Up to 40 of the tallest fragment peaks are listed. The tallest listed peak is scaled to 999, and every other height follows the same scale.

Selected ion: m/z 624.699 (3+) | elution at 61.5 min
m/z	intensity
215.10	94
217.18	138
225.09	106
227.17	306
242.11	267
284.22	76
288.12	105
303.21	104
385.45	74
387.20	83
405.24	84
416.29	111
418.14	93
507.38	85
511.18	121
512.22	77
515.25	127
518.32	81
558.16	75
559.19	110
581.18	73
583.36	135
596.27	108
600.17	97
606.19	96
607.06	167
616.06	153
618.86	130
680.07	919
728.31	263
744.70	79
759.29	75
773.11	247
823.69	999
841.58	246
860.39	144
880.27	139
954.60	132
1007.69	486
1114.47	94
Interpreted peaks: 227.17 [b2], 303.21 [y2], 416.29 [y3], 507.38 [b9-H2O^2+], 515.25 [y4], 558.16 [y9^2+], 583.36 [a6], 618.86 [p-H2O^3+], 680.07 [y11^2+], 744.70 [y12^2+], 773.11 [y13^2+], 823.69 [y14^2+], 841.58 [y7], 880.27 [y15^2+], 954.60 [y8]
Peptide matches:
- ILTGEPFC[Carbamidomethyl]LINVVLRK: very strong
Modified residues: carbamidomethylation on C8 | Intensity explained: 54% | Order taken from the database: P6-F7, I10-V12, R15-K16

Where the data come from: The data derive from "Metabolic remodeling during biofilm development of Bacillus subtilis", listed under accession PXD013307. Source organism: Bacillus subtilis subsp. subtilis NCIB 3610 = ATCC 6051 = DSM 10. Sample conditions: strain: NCIB 3610; material: pellicle biofilm cells; time: 32 h. Protein digestion was performed with trypsin. Fragmentation mode: HCD. Fragment m/z values are accurate only to about 0.5.